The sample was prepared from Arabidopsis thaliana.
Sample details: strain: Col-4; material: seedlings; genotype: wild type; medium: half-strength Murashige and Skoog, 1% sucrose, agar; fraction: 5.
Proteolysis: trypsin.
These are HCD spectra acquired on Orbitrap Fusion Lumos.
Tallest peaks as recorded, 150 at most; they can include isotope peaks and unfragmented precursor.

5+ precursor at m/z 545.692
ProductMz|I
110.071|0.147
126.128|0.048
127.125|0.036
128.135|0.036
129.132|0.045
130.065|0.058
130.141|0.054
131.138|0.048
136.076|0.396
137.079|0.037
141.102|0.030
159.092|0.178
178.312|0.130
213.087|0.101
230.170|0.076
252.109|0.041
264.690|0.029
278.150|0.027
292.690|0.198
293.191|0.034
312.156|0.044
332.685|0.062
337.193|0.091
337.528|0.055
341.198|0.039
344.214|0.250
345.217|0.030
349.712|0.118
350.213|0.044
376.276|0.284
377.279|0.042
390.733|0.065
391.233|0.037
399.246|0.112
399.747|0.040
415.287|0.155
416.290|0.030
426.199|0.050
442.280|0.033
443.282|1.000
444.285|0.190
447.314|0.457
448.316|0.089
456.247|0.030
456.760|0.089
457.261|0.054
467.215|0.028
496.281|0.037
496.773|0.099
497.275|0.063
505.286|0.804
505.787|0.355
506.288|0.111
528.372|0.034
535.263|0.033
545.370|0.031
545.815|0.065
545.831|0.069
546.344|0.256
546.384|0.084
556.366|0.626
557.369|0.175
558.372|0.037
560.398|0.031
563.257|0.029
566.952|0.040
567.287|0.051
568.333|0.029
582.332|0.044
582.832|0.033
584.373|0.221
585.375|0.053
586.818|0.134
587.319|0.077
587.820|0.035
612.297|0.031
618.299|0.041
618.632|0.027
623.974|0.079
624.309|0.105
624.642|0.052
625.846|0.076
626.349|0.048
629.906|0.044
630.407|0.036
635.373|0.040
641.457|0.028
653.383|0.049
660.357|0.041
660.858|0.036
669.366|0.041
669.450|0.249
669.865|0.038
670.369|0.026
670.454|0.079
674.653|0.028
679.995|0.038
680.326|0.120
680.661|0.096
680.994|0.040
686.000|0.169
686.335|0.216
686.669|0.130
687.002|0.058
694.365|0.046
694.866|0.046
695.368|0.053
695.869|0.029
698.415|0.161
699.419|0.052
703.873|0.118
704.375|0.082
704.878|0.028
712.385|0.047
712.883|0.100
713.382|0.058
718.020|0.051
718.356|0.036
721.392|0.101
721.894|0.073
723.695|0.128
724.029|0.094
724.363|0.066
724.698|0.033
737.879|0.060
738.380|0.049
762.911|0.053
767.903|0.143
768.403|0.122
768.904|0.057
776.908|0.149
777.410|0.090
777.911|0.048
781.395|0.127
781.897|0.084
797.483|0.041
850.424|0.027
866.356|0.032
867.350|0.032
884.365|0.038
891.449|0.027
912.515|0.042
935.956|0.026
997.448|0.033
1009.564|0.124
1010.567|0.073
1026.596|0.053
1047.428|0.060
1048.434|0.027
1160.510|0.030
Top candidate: (+229.16)-NVIIWGNHSSSQYPDVNHAK(+229.16) [0.99]
Monoisotopic mass: 2723.4185 Da
Bonds covered: 18 of 19
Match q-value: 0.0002
Observed mass: 2723.424 Da
Order taken from the database: G6-N7
Peak identities: 110.071: Imm-H, 126.128: reporter ion, 127.125: reporter ion, 128.135: reporter ion, 129.132: reporter ion, 130.141: reporter ion, 131.138: reporter ion, 136.076: Imm-Y, 137.079: Imm-Y 13C, 159.092: Imm-W, 213.087: int PD, 230.170: tag ion, 252.109: int NH, 292.690: y3²⁺, 293.191: y3²⁺ 13C, 312.156: int PDV, 337.193: y7³⁺, 337.528: y7³⁺ 13C, 341.198: y4-NH3²⁺, 344.214: b1, 345.217: b1 13C, 349.712: y4²⁺, 350.213: y4²⁺ 13C, 376.276: y1, 377.279: y1 13C, 390.733: y5-NH3²⁺, 391.233: y5-NH3²⁺ 13C, 399.246: y5²⁺, 399.747: y5²⁺ 13C, 415.287: a2, 416.290: a2 13C, 426.199: int PDVN, 443.282: b2, 444.285: b2 13C, 447.314: y2, 448.316: y2 13C, 456.760: y6²⁺, 457.261: y6²⁺ 13C, 496.281: y7-H2O²⁺, 496.773: y7-NH3²⁺, 497.275: y7-NH3²⁺ 13C, 505.286: y7²⁺, 505.787: y7²⁺ 13C, 506.288: y7²⁺ 13C2, 528.372: a3, 556.366: b3, 557.369: b3 13C, 558.372: b3 13C2, 563.257: int PDVNH, 566.952: y13³⁺, 567.287: y13³⁺ 13C, 582.332: b8²⁺, 582.832: b8²⁺ 13C, 584.373: y3, 585.375: y3 13C, 586.818: y8²⁺, 587.319: y8²⁺ 13C, 587.820: y8²⁺ 13C2, 623.974: y15³⁺, 624.309: y15³⁺ 13C, 624.642: y15³⁺ 13C2, 625.846: b9²⁺, 626.349: b9²⁺ 13C, 641.457: a4, 660.357: b10-H2O²⁺, 660.858: b10-H2O²⁺ 13C, 669.366: b10²⁺, 669.450: b4, 669.865: b10²⁺ 13C, 670.369: b10²⁺ 13C2, 670.454: b4 13C, 686.000: y16³⁺, 686.335: y16³⁺ 13C, 686.669: y16³⁺ 13C2, 687.002: y16³⁺ 13C3, 694.365: y10²⁺, 694.866: y10²⁺ 13C, 695.368: y10²⁺ 13C2, 695.869: y10²⁺ 13C3, 698.415: y4, 699.419: y4 13C, 703.873: b11-H2O²⁺, 704.375: b11-H2O²⁺ 13C, 704.878: b11-H2O²⁺ 13C2, 712.883: b11²⁺, 713.382: b11²⁺ 13C, 723.695: y17³⁺, 724.029: y17³⁺ 13C, 724.363: y17³⁺ 13C2, 724.698: y17³⁺ 13C3, 737.879: y11²⁺, 738.380: y11²⁺ 13C, 767.903: b12-H2O²⁺, 768.403: b12-H2O²⁺ 13C, 768.904: b12-H2O²⁺ 13C2, 776.908: b12²⁺, 777.410: b12²⁺ 13C, 777.911: b12²⁺ 13C2, 781.395: y12²⁺, 781.897: y12²⁺ 13C, 797.483: y5, 912.515: y6, 1009.564: y7, 1010.567: y7 13C, 1026.596: b7